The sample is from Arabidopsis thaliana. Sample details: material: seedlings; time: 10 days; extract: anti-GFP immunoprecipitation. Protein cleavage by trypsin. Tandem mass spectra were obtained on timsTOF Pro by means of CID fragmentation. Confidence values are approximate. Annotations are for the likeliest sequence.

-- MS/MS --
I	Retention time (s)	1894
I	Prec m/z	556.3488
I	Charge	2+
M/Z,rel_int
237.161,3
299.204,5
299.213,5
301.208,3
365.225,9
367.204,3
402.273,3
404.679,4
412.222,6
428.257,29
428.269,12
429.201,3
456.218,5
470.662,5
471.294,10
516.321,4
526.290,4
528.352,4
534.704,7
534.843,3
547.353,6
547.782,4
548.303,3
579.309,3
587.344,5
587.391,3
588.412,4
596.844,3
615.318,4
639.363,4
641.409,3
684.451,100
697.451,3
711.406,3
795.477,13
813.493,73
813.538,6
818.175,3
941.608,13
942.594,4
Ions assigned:
587.391 y5
684.451 y6 +P
813.493 y7 +E
471.294 y8++ +K
299.204 b2 +[Carbamidomethyl]-LK
428.257 b3 +E
711.406 b6 +PSV
795.477 y7-H2O
547.353 p-H2O++
Likeliest peptide: [Carbamidomethyl]-LKEPSVLLR
Chance of being right: 80%
Could also be: LK[Carbamidomethyl]EPSVLLR, probability 5%
Observed mass: 1110.683 Da